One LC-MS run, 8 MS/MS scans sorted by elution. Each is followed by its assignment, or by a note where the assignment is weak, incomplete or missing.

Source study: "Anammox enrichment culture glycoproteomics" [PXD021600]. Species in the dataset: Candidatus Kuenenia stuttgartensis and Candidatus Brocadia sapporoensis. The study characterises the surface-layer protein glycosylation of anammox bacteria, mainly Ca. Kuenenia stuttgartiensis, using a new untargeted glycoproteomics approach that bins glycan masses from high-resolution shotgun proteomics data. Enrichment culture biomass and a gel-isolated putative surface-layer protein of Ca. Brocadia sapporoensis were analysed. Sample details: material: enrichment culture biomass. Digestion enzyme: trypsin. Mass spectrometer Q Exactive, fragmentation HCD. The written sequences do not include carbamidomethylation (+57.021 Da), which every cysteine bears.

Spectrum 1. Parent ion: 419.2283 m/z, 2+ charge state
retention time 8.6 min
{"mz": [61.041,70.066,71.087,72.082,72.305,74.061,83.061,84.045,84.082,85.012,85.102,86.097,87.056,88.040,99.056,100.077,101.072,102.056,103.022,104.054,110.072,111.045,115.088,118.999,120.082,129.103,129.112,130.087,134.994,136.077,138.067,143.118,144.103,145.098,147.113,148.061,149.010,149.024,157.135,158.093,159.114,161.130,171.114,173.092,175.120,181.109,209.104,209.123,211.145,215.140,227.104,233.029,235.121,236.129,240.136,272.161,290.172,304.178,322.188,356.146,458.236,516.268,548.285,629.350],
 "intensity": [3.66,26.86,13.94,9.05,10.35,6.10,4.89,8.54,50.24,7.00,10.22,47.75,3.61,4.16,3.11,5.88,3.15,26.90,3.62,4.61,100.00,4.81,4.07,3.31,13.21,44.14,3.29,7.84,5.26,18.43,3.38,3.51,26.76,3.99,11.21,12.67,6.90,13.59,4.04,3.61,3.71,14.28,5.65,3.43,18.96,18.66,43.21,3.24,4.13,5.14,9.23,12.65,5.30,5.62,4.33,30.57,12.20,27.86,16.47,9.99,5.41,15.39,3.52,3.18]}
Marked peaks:
| m/z | ion |
|---|---|
| 147.113 | y1 |
| 290.172 | y2 |
| 516.268 | y4 |
| 629.350 | y5 |
| 209.104 | b2 |
| 322.188 | b3 |
| 548.285 | b5 |
| 129.103 | y1-H2O |
| 130.087 | y1-NH3 |
| 272.161 | y2-H2O |
| 304.178 | b3-H2O |
| 181.109 | a2 |
| 211.145 | internal LP |
| 227.104 | internal PE |
| 70.066 | Imm-P |
| 84.045 | Imm-E-H2O |
| 84.082 | Imm-K-NH3 |
| 86.097 | Imm-L/I |
| 102.056 | Imm-E |
| 110.072 | Imm-H |
Best candidate: HALPEE(+14.02)K, strong

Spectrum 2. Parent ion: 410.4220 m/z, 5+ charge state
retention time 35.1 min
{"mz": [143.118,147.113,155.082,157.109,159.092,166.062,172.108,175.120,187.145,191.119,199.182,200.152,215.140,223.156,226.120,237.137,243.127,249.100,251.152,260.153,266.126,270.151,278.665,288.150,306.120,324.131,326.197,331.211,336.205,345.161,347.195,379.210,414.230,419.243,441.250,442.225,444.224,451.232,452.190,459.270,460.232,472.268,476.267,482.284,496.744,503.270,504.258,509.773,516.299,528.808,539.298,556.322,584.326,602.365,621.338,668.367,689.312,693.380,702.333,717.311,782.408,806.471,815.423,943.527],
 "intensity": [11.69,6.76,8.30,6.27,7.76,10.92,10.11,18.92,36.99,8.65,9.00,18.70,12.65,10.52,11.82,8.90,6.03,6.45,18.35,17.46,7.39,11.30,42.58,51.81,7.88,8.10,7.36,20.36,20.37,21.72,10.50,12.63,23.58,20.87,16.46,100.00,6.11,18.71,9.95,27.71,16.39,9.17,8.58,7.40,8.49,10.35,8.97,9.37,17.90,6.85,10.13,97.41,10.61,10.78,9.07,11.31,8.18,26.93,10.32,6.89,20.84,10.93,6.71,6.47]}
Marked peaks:
| m/z | ion |
|---|---|
| 331.211 | y3 |
| 459.270 | y4 |
| 556.322 | y5 |
| 278.665 | y5²⁺ |
| 693.380 | y6 |
| 347.195 | y6²⁺ |
| 806.471 | y7 |
| 943.527 | y8 |
| 472.268 | y8²⁺ |
| 528.808 | y9²⁺ |
| 441.250 | y11³⁺ |
| 503.270 | y13³⁺ |
| 288.150 | b2 |
| 442.225 | b4 |
| 496.744 | b9²⁺ |
| 172.108 | y1-NH3 |
| 539.298 | y5-NH3 |
| 270.151 | y5-NH3²⁺ |
| 584.326 | y10-NH3²⁺ |
| 260.153 | a2 |
| 414.230 | a4 |
| 155.082 | internal PG |
| 223.156 | internal IH-CO |
| 226.120 | internal PQ |
| 251.152 | internal IH |
| 266.126 | internal HQ |
| 306.120 | internal GEH-H2O |
| 324.131 | internal GEH |
| 379.210 | internal HQI |
| 452.190 | internal GEHQ |
| 476.267 | internal IHPQ |
Best candidate: RMPGVGEHQIHIHPQAAR(+14.02), moderate

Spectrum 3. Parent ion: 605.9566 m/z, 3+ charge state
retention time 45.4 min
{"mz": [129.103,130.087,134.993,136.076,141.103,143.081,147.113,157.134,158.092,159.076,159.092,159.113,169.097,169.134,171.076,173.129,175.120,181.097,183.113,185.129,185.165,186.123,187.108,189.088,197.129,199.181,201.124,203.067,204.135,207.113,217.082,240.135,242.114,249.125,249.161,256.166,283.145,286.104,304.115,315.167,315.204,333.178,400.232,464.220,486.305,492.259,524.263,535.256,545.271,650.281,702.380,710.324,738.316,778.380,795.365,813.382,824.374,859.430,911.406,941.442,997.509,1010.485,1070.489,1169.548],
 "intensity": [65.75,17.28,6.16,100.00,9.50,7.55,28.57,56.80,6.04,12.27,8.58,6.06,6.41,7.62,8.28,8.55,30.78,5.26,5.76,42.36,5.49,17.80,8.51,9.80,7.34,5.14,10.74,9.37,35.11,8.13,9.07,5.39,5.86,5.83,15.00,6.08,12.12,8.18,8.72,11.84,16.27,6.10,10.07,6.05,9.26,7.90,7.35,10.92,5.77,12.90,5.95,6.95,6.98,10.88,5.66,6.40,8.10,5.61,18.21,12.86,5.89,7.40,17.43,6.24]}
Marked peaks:
| m/z | ion |
|---|---|
| 147.113 | y1 |
| 204.135 | y2 |
| 333.178 | y3 |
| 464.220 | y4 |
| 535.256 | y5 |
| 650.281 | y6 |
| 778.380 | y7 |
| 941.442 | y8 |
| 1070.489 | y9 |
| 1169.548 | y10 |
| 185.129 | b2 |
| 256.166 | b3 |
| 129.103 | y1-H2O |
| 130.087 | y1-NH3 |
| 186.123 | y2-H2O |
| 187.108 | y2-NH3 |
| 315.167 | y3-H2O |
| 157.134 | a2 |
| 143.081 | internal AA |
| 159.076 | internal AS |
| 171.076 | internal ST-H2O |
| 189.088 | internal ST |
| 203.067 | internal DS |
| 217.082 | internal TD |
| 286.104 | internal STD-H2O |
| 304.115 | internal STD |
| 136.076 | Imm-Y |
Best candidate: LAASTDSVEYKDAMEGK picked at isotope +1, very strong

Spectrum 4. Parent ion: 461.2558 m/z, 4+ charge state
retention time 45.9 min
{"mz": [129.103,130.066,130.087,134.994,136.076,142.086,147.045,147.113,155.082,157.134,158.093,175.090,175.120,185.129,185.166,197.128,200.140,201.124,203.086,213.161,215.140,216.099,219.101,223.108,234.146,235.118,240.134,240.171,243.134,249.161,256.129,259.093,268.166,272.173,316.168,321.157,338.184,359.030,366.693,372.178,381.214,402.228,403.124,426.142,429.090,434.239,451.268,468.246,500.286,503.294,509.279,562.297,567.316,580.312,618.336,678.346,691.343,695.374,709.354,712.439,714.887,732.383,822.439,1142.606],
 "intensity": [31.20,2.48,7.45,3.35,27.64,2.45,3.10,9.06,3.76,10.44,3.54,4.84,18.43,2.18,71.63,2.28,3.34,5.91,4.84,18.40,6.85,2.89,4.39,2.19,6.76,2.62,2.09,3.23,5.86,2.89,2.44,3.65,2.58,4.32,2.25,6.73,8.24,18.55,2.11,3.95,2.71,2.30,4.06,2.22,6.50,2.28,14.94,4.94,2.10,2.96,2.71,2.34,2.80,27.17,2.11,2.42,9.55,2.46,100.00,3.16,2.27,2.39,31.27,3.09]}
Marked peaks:
| m/z | ion |
|---|---|
| 147.113 | y1 |
| 234.146 | y2 |
| 381.214 | y3 |
| 468.246 | y4 |
| 567.316 | y5 |
| 695.374 | y6 |
| 1142.606 | y10 |
| 714.887 | y13²⁺ |
| 509.279 | y14³⁺ |
| 203.086 | b2 |
| 316.168 | b3 |
| 129.103 | y1-H2O |
| 130.087 | y1-NH3 |
| 678.346 | y6-NH3 |
| 175.090 | a2 |
Best candidate: MAIPGTKPHNVQVSFSK picked at isotope +1, strong

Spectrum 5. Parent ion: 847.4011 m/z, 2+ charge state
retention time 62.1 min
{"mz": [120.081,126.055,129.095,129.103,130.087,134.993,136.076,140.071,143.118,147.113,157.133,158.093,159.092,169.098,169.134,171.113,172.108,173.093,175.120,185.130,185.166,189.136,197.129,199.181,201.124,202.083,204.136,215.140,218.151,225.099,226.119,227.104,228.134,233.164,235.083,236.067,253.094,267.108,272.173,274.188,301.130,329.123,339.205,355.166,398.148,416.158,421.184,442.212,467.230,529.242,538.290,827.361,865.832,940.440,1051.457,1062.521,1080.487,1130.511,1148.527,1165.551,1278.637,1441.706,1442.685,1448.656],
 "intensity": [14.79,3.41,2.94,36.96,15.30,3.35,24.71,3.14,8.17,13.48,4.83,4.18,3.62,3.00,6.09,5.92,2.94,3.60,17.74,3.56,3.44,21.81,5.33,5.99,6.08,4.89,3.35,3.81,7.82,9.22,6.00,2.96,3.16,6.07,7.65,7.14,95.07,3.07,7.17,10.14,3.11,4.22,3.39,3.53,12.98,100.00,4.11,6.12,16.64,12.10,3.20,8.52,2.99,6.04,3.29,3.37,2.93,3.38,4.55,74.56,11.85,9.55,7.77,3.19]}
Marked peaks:
| m/z | ion |
|---|---|
| 175.120 | y1 |
| 467.230 | y3 |
| 827.361 | y7 |
| 940.440 | y8 |
| 1165.551 | y10 |
| 1278.637 | y11 |
| 1441.706 | y12 |
| 253.094 | b2 |
| 416.158 | b3 |
| 529.242 | b4 |
| 158.093 | y1-NH3 |
| 1148.527 | y10-NH3 |
| 235.083 | b2-H2O |
| 398.148 | b3-H2O |
| 225.099 | a2 |
| 143.118 | internal LG-CO |
| 171.113 | internal LG |
| 226.119 | internal PQ |
| 301.130 | internal HY |
| 339.205 | internal LPQ |
| 136.076 | Imm-Y |
Best candidate: DHYLPQLGTSDYD(+14.02)R, weak or DHYLPQLGTSDYDR(+14.02), very weak

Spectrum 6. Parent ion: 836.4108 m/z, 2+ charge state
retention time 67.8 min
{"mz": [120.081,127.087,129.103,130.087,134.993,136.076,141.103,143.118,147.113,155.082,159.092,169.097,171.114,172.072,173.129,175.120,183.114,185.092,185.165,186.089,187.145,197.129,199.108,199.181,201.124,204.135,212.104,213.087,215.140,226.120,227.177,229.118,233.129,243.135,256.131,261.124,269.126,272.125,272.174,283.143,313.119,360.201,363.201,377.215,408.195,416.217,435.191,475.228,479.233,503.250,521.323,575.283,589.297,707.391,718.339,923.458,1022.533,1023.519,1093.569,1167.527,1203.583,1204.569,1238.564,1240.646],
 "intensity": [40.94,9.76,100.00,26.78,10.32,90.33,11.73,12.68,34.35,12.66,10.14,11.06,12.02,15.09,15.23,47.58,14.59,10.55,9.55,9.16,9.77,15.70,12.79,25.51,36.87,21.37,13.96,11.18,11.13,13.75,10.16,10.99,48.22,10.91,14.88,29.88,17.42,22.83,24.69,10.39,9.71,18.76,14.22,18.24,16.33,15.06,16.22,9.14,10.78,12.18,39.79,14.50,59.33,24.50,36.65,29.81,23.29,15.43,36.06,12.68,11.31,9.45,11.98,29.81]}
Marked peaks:
| m/z | ion |
|---|---|
| 175.120 | y1 |
| 521.323 | y4 |
| 707.391 | y6 |
| 923.458 | y8 |
| 1022.533 | y9 |
| 1093.569 | y10 |
| 1240.646 | y11 |
| 172.072 | b2 |
| 269.126 | b3 |
| 408.195 | internal PYF |
| 479.233 | internal PYFA |
| 120.081 | Imm-F |
| 136.076 | Imm-Y |
Best candidate: GNPYFAVTDADGK(+14.02)FR, strong

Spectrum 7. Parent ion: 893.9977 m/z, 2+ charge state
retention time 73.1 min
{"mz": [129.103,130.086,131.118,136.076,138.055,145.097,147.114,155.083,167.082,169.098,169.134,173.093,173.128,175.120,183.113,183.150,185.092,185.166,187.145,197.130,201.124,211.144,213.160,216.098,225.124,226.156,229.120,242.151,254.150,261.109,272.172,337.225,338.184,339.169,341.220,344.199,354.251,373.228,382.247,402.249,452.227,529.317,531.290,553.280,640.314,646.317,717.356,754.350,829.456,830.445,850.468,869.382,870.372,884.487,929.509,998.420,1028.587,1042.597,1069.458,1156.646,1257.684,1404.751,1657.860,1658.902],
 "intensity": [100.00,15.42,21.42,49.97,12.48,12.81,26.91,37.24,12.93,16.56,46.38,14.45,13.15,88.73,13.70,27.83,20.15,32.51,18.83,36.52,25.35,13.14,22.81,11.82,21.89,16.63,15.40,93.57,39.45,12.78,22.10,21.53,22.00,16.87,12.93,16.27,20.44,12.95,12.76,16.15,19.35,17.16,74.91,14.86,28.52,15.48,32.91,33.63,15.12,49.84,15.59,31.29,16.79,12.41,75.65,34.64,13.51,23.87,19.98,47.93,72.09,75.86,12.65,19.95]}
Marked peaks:
| m/z | ion |
|---|---|
| 175.120 | y1 |
| 402.249 | y3 |
| 531.290 | y4 |
| 646.317 | y5 |
| 717.356 | y6 |
| 830.445 | y7 |
| 929.509 | y8 |
| 1042.597 | y9 |
| 1156.646 | y10 |
| 1257.684 | y11 |
| 1404.751 | y12 |
| 829.456 | y15²⁺ |
| 382.247 | b4 |
| 529.317 | b5 |
| 169.098 | b2-NH3 |
| 354.251 | a4 |
| 884.487 | p-H2O²⁺ |
| 254.150 | internal GPV |
| 344.199 | internal PVF |
Best candidate: KGPVFTNIVLADEINR picked at isotope +1, very strong

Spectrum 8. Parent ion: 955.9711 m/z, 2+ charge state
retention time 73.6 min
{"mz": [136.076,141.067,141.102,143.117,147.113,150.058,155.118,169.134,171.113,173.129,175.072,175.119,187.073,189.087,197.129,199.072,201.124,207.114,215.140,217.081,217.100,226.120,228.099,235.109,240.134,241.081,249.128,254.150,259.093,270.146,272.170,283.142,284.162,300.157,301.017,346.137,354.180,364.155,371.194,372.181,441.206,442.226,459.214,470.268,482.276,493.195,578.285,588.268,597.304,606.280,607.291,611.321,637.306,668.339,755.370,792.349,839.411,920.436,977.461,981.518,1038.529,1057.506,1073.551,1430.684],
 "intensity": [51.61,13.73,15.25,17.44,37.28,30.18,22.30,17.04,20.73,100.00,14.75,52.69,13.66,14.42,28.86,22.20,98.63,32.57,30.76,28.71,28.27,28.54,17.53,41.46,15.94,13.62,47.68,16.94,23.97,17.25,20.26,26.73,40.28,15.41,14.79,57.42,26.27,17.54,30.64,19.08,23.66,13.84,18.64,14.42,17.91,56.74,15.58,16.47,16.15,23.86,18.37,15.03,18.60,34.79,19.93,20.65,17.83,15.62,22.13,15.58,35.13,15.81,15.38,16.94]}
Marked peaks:
| m/z | ion |
|---|---|
| 150.058 | y1 |
| 249.128 | y2 |
| 235.109 | b2 |
| 364.155 | b3 |
| 493.195 | b4 |
| 606.280 | b5 |
| 792.349 | b7 |
| 920.436 | b8 |
| 977.461 | b9 |
| 637.306 | b12²⁺ |
| 217.100 | b2-H2O |
| 346.137 | b3-H2O |
| 588.268 | b5-H2O |
| 207.114 | a2 |
| 578.285 | a5 |
| 283.142 | internal GPQ |
| 300.157 | internal ELG |
| 354.180 | internal GPQA |
| 372.181 | internal EEL |
Best candidate: FSEELGEKGPQASSLTVM picked at isotope +1, very strong